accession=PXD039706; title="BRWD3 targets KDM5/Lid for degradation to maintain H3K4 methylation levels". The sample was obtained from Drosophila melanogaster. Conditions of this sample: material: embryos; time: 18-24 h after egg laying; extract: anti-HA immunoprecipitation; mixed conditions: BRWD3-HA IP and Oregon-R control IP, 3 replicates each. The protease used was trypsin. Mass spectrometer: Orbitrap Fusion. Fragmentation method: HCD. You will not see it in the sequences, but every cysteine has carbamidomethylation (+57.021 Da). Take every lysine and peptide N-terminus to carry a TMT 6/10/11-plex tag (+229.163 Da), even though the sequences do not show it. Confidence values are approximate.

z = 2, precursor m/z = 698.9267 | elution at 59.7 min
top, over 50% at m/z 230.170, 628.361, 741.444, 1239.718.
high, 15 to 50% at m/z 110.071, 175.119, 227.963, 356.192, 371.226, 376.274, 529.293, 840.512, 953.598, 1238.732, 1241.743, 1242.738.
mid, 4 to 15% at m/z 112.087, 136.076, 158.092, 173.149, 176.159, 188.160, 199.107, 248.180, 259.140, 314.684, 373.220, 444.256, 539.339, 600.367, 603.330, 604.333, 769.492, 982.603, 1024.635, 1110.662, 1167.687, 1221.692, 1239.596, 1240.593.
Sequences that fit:
1) GGANVLVLAPTR - 0.99
Mods: only the fixed ones | Matched intensity: 57% | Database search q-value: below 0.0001 | Protein match: RNA helicase (Dmel\CG7878, Q7K4L8) | Residues: 356-367
Peak annotations:
112.09	imm(R-NH3)
158.09	y1-NH3
175.12	y1
199.11	internal PT
230.17	whole tag
259.14	y2-NH3
356.19	y3-NH3
373.22	y3
444.26	y4
529.29	b4
600.37	a5
628.36	b5
741.44	b6
769.49	y7
840.51	b7
953.60	b8
982.60	y9
1024.64	b9
1110.66	y11